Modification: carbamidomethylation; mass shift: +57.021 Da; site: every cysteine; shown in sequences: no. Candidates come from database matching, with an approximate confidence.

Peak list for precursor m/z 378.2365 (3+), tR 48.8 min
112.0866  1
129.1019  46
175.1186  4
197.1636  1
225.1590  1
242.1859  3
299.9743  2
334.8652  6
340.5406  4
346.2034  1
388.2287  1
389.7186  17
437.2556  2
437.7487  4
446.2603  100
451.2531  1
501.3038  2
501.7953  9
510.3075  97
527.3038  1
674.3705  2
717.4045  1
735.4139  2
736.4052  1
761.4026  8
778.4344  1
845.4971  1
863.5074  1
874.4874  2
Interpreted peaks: y1 (175.1186), y3 (388.2287), y5^2+ (346.2034), y6 (778.4344), y6^2+ (389.7186), y7^2+ (446.2603), y8^2+ (510.3075), y8^3+ (340.5406), b2 (242.1859), y4-NH3 (527.3038), y5-NH3 (674.3705), y6-NH3 (761.4026), y7-NH3 (874.4874), y7-H2O^2+ (437.2556), y7-NH3^2+ (437.7487), y8-H2O^2+ (501.3038), y8-NH3^2+ (501.7953), b2-NH3 (225.1590), immonium R-NH3 (112.0866)
Assignment: IKISFRVNR [0.99]
Formula: C51H89N17O12; Mass error: +0.0 ppm; Intensity explained: 80%; Bonds covered: 6 of 8; Observed mass: 1131.688 Da; Stretches of unproven order: F5-R6, V7-N8

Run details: Sampled organism(s): Homo sapiens. For digestion, trypsin was used. Fragmentation type: HCD.